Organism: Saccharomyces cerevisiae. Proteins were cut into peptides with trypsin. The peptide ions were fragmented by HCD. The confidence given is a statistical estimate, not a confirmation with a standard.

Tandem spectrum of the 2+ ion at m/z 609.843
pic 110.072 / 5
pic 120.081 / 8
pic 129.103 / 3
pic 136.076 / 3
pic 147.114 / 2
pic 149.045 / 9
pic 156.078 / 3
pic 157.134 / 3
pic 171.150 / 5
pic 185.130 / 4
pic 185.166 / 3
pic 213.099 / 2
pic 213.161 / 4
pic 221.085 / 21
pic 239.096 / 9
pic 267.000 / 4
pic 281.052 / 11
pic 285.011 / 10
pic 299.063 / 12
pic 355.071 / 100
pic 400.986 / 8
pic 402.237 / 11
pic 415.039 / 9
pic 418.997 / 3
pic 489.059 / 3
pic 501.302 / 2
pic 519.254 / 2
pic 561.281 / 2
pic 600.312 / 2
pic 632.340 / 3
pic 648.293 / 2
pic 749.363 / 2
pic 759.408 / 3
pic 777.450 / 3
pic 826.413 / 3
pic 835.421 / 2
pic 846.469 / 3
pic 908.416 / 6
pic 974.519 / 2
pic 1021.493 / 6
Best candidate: IAEQYLVPSAK [0.90]
Chemical formula: C56H91N13O17
Theoretical neutral mass: 1217.6656 Da
Explained intensity: 10%
Cleavages seen: 5 of 10
Protein's organism: Saccharomyces cerevisiae
Neutral mass: 1217.671 Da
Residues whose order the peaks leave open: I1-A2, E3-Q4, Y5-L6, P8-A10
Labelled peaks:
- 129.103: y1-H2O
- 136.076: imm(Y)
- 147.114: y1
- 157.134: a2
- 185.130: b2
- 402.237: y4
- 501.302: y5
- 777.450: y7